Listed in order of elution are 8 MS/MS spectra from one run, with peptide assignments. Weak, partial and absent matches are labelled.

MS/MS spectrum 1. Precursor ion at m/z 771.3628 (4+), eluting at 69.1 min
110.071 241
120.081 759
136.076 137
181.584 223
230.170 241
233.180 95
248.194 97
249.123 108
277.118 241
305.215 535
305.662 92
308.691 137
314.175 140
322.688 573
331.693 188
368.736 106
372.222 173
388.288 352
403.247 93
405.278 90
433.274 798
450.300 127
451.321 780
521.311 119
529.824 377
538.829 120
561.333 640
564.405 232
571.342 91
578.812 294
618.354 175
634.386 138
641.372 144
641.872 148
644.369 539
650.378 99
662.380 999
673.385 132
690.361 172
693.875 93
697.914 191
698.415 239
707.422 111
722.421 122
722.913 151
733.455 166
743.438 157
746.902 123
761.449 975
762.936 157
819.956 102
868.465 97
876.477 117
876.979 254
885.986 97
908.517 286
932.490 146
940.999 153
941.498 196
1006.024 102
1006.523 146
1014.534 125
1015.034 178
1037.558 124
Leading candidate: [TMTpro]-QQTVFENNEIS[Phospho]AT[Phospho]PRS[Phospho]ERK[TMTpro]
Probability: 0.90
Mass error: +0.0 ppm | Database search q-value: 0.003
Annotation: 662.38 is b(3); 761.45 is b(4); 433.27 is b(1); 451.32 is y(1); 120.08 is immonium F; 561.33 is b(2); 644.37 is b(3)-H2O; 305.22 is cleaved tag; 529.82 is y(6)-H3PO4^2+; 578.81 is y(6)^2+; 908.52 is b(5); 277.12 is internal FE; 733.46 is a(4); 743.44 is b(4)-H2O; 634.39 is a(3); 1037.56 is b(6); 249.12 is internal FE-CO; 368.74 is y(3)^2+; 403.25 is y(4)-H3PO4^2+; 405.28 is a(1)

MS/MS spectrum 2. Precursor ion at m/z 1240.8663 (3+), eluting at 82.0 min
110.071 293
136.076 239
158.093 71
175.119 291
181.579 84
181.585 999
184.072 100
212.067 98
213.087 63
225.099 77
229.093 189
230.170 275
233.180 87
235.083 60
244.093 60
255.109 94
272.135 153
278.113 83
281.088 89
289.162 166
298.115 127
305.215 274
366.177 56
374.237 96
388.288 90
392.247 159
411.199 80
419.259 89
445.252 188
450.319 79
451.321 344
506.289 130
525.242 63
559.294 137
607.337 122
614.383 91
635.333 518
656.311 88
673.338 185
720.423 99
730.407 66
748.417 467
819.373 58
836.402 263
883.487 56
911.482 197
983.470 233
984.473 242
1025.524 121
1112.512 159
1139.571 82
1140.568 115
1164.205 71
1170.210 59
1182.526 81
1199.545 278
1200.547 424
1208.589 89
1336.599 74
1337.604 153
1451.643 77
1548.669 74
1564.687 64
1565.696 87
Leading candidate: [TMTpro]-SNELYNNS[Phospho]LNNS[Phospho]NNINNHSEFYNNGVNR picked at isotope +1
Probability: 0.75
Other contenders: [TMTpro]-SNELYNNS[Phospho]LNNS[Phospho]NNINN[Deamidated]HSEFYNNGVNR - 0.10
Either deamidation, or the instrument picked a heavier isotope.
Annotation for the leading candidate: 635.33 is b(3); 748.42 is b(4); 1200.55 is y(10) isotope; 110.07 is immonium H; 175.12 is y(1); 1199.55 is y(10); 305.22 is cleaved tag; 836.40 is y(7); 984.47 is y(8) isotope; 136.08 is immonium Y; 983.47 is y(8); 911.48 is b(5); 229.09 is internal NN; 445.25 is y(4); 673.34 is y(6); 289.16 is y(2); 392.25 is b(1); 1112.51 is y(9); 1337.60 is y(11) isotope; 272.14 is y(2)-NH3; 559.29 is y(5); 506.29 is b(2); 607.34 is a(3); 1025.52 is b(6); 1140.57 is b(7) isotope; 720.42 is a(4); 281.09 is internal S[Phospho]L; 1208.59 is b(8)-H3PO4; 656.31 is y(6)-NH3; 1565.70 is y(13) isotope; 278.11 is internal YN; 1139.57 is b(7); 1182.53 is y(10)-NH3; 225.10 is internal HS; 1336.60 is y(11); 158.09 is y(1)-NH3; 730.41 is b(4)-H2O; 1564.69 is y(13); 244.09 is internal NE; 819.37 is y(7)-NH3; 883.49 is a(5)

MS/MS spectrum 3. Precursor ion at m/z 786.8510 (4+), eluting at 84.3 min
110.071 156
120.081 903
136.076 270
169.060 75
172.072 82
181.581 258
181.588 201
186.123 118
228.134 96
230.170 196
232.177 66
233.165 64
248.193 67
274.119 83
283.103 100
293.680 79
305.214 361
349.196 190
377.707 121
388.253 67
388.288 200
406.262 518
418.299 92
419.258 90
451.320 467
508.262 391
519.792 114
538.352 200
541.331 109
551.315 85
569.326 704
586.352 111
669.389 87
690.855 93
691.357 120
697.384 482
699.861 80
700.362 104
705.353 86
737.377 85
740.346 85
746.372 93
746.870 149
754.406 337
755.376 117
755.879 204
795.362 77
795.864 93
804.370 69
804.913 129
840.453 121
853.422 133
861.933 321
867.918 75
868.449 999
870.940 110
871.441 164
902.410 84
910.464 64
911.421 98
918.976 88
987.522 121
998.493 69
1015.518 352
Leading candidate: [TMTpro]-TYQGNFLNVENNNS[Phospho]S[Phospho]RHS[Phospho]SK[TMTpro]
Probability: 0.85
Mass error: -0.4 ppm | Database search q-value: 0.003
Annotation: 868.45 is b(5); 120.08 is immonium F; 569.33 is b(2); 406.26 is b(1); 697.38 is b(3); 451.32 is y(1); 305.21 is cleaved tag; 1015.52 is b(6); 754.41 is b(4); 136.08 is immonium Y; 538.35 is y(2); 110.07 is immonium H; 840.45 is a(5); 987.52 is a(6); 541.33 is a(2); 228.13 is internal LN; 669.39 is a(3); 705.35 is y(3); 737.38 is b(4)-NH3; 551.32 is b(2)-H2O; 172.07 is internal GN

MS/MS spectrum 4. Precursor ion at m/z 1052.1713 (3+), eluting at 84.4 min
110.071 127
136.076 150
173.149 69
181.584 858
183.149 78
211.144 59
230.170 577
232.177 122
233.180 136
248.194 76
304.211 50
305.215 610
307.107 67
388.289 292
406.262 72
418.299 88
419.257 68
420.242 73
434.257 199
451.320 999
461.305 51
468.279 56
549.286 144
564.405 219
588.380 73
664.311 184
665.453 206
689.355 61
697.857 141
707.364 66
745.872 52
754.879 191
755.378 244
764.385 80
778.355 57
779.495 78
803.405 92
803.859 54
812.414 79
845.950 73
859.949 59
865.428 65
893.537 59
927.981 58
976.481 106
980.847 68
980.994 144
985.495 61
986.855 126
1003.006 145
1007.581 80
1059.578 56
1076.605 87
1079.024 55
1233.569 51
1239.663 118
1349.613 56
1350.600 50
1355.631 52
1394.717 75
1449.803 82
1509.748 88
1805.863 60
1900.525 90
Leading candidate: [TMTpro]-EDDNK[TMTpro]S[Phospho]DNPLYS[Phospho]NNNTLK[TMTpro] picked at isotope +1
Probability: 0.99
Annotation: 451.32 is y(1); 305.22 is cleaved tag; 755.38 is b(8)-H3PO4^2+ isotope; 564.41 is y(2); 665.45 is y(3); 434.26 is b(1); 754.88 is b(8)-H3PO4^2+; 664.31 is b(3); 136.08 is immonium Y; 549.29 is b(2); 697.86 is b(7)-H3PO4^2+; 1239.66 is y(8)-H3PO4; 803.41 is b(9)-H3PO4^2+; 1076.61 is y(7)-H3PO4; 1449.80 is y(10)-H3PO4; 1007.58 is y(6); 779.50 is y(4); 1394.72 is b(7)-H3PO4; 406.26 is a(1); 893.54 is y(5); 859.95 is b(10)-H3PO4^2+; 778.36 is b(4); 803.86 is b(8)^2+

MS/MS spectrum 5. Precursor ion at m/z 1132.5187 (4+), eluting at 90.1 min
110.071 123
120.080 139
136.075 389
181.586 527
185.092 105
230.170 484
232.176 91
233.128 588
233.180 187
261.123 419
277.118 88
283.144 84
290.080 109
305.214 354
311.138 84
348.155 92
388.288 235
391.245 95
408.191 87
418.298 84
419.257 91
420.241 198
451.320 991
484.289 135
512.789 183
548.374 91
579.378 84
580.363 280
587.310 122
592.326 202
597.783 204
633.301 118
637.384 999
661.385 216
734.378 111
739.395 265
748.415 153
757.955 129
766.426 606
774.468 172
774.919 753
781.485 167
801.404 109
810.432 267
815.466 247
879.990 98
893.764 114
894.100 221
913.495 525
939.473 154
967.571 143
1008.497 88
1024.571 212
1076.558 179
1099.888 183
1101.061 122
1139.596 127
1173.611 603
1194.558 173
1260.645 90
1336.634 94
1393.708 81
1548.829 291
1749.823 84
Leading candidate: [TMTpro]-DK[TMTpro]DK[TMTpro]DDEQS[Phospho]EDSNYDEC[Carbamidomethyl]EASPYFEGEK[TMTpro] picked at isotope +1
Probability: 0.45
Other contenders: [TMTpro]-DK[TMTpro]DK[TMTpro]DDEQSEDS[Phospho]NYDEC[Carbamidomethyl]EASPYFEGEK[TMTpro] picked at isotope +1 - 0.35; [TMTpro]-DK[TMTpro]DK[TMTpro]DDEQSEDSNYDEC[Carbamidomethyl]EAS[Phospho]PYFEGEK[TMTpro] picked at isotope +1 - 0.10
Same sequence; the site is what is uncertain.
Annotation for the leading candidate: 637.38 is y(3); 451.32 is y(1); 766.43 is y(4); 1173.61 is y(7); 233.13 is internal PY-CO; 913.50 is y(5); 261.12 is internal PY; 136.08 is immonium Y; 305.21 is cleaved tag; 580.36 is y(2); 815.47 is b(6)^2+; 420.24 is b(1); 1076.56 is y(6); 748.42 is y(4)-H2O; 967.57 is b(3); 120.08 is immonium F; 484.29 is b(3)^2+; 757.96 is b(5)^2+; 587.31 is y(7)^2+; 290.08 is internal EC[Carbamidomethyl]; 185.09 is internal SP; 879.99 is b(7)^2+; 348.16 is internal SPY; 1260.65 is y(8); 277.12 is internal FE; 408.19 is internal PYF; 311.14 is internal YF; 283.14 is internal YF-CO

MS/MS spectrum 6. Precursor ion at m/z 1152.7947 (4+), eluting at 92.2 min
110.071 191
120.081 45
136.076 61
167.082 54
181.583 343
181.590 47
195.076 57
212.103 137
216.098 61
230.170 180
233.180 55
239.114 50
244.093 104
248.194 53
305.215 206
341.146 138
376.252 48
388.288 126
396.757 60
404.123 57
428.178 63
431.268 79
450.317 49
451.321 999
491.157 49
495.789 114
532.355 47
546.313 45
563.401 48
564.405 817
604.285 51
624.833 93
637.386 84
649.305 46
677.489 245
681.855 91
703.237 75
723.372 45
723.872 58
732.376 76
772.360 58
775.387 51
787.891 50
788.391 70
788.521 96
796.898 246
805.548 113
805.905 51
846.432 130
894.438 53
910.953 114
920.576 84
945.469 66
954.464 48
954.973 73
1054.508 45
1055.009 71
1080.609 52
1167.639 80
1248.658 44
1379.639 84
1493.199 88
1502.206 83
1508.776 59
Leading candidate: [TMTpro]-ARIFS[Phospho]EEENTEVESAENNHTNSLNPNESC[Carbamidomethyl]DQIIK[TMTpro] picked at isotope +1
Probability: 0.99
Annotation: 451.32 is y(1); 564.41 is y(2); 796.90 is b(11)-H3PO4^2+; 677.49 is y(3); 305.22 is cleaved tag; 110.07 is immonium H; 341.15 is internal PNE; 212.10 is internal NP; 846.43 is b(12)-H3PO4^2+; 910.95 is b(13)-H3PO4^2+; 495.79 is b(6)-H3PO4^2+; 805.55 is y(4); 244.09 is internal EN; 788.52 is y(4)-NH3; 624.83 is b(8)-H3PO4^2+; 681.86 is b(9)-H3PO4^2+; 920.58 is y(5); 1167.64 is y(7); 431.27 is b(5)-H3PO4^2+; 732.38 is b(10)-H3PO4^2+; 703.24 is internal PNESC[Carbamidomethyl]D; 954.97 is b(14)-H3PO4^2+ isotope; 1055.01 is b(16)-H3PO4^2+ isotope; 428.18 is internal PNES; 216.10 is internal NT; 396.76 is b(4)^2+; 772.36 is b(10)-H2O^2+; 404.12 is internal C[Carbamidomethyl]DQ; 1080.61 is y(6); 239.11 is internal HT; 491.16 is internal NESC[Carbamidomethyl]; 954.46 is b(14)-H3PO4^2+; 376.25 is b(1); 532.36 is b(2); 1054.51 is b(16)-H3PO4^2+; 120.08 is immonium F; 1248.66 is b(8)-H3PO4

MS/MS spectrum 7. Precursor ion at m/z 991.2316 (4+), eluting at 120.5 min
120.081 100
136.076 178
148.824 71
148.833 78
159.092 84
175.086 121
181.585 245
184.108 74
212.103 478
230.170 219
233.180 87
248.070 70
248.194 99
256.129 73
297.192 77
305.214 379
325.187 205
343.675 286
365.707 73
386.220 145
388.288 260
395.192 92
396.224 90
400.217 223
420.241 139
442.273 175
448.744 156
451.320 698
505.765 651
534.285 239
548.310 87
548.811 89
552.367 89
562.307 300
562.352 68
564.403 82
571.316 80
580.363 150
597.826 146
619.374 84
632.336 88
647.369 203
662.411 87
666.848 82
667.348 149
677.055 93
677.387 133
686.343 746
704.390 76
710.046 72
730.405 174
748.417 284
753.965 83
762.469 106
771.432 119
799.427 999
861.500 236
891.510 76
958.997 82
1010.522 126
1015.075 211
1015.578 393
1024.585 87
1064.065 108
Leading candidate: [TMTpro]-HEDIPNIAS[Phospho]C[Carbamidomethyl]VVPLS[Phospho]DESLK[TMTpro]ES[Phospho]LEK[TMTpro]
Probability: 0.50
Other contenders: [TMTpro]-HEDIPNIAS[Phospho]C[Carbamidomethyl]VVPLSDES[Phospho]LK[TMTpro]ES[Phospho]LEK[TMTpro] - 0.45
Same sequence; the site is what is uncertain.
Annotation for the leading candidate: 799.43 is b(4); 686.34 is b(3); 451.32 is y(1); 505.77 is b(6)^2+; 212.10 is internal PN; 305.21 is cleaved tag; 562.31 is b(7)^2+; 343.68 is b(3)^2+; 400.22 is b(4)^2+; 325.19 is internal IPN; 442.27 is b(1); 448.74 is b(5)^2+; 580.36 is y(2); 597.83 is b(8)^2+; 1010.52 is b(6); 771.43 is a(4); 762.47 is y(4)-H3PO4; 396.22 is internal PNIA; 632.34 is b(9)-H3PO4^2+; 662.41 is y(6)-H3PO4^2+; 571.32 is b(2); 891.51 is y(5)-H3PO4; 184.11 is internal PN-CO; 562.35 is y(2)-H2O

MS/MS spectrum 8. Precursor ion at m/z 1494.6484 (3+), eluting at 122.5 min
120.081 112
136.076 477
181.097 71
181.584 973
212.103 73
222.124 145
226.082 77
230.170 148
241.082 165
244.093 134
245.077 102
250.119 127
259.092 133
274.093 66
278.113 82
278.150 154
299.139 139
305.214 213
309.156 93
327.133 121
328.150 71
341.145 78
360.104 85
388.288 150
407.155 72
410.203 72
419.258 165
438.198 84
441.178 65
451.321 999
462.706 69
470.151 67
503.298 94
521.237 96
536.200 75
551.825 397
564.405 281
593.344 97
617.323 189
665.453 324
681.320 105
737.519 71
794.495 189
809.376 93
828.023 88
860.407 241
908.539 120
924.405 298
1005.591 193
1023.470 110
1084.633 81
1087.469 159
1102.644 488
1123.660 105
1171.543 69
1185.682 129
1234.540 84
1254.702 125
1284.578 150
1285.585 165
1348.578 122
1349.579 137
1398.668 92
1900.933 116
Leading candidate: [TMTpro]-NM[Oxidation]DQDYFNIQDDEVEEENYYYC[Carbamidomethyl]T[Phospho]PPNETIK[TMTpro] picked at isotope +1
Probability: 0.98
Annotation: 451.32 is y(1); 1102.64 is y(7); 136.08 is immonium Y; 551.83 is y(7)^2+; 665.45 is y(3); 924.41 is b(5); 564.41 is y(2); 860.41 is b(5)-CH4SO; 305.21 is cleaved tag; 1005.59 is y(6); 617.32 is b(3)-CH4SO; 794.50 is y(4); 241.08 is internal EE-H2O; 1285.59 is b(8)-CH4SO isotope; 419.26 is b(1); 1087.47 is b(6); 1284.58 is b(8)-CH4SO; 299.14 is internal YY-CO; 1349.58 is b(8) isotope; 244.09 is internal DQ; 259.09 is internal EE; 1185.68 is y(8)-H3PO4; 250.12 is internal NY-CO; 1348.58 is b(8); 327.13 is internal YY; 908.54 is y(5); 120.08 is immonium F; 1023.47 is b(6)-CH4SO; 681.32 is b(3); 245.08 is internal DE; 593.34 is y(8)-H3PO4^2+; 503.30 is y(6)^2+; 309.16 is internal PPN; 809.38 is b(4); 360.10 is internal DDE; 438.20 is internal PPNE; 1234.54 is b(7); 278.11 is internal NY; 1084.63 is y(7)-H2O; 341.15 is internal PNE; 536.20 is internal EENY; 212.10 is internal PN; 407.16 is internal QDY; 441.18 is internal NYY

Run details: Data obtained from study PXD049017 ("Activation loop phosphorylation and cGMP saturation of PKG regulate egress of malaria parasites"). The sample was sourced from Plasmodium falciparum 3D7. Enzyme used for proteolysis: trypsin. Instrument: Orbitrap Eclipse; fragmentation: HCD.